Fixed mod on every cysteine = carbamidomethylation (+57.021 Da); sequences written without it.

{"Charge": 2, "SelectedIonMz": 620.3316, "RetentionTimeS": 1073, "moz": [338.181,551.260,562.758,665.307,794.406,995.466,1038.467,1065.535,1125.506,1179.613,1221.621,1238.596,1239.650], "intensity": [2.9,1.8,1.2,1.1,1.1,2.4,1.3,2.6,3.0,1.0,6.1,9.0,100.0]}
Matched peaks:
1065.535  b8
995.466  y7-NH3
1239.650  p
First choice: KVYERYPER
Estimated confidence: 60%
Observed mass: 1238.649 Da

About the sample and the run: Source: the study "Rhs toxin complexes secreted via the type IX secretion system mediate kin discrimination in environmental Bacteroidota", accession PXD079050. The specimen is from Chryseobacterium nematophagum. Conditions of this sample: material: culture supernatant (secreted proteins); time: overnight culture; extract: TCA precipitation. Cleavage enzyme: trypsin. The spectra were recorded on timsTOF HT.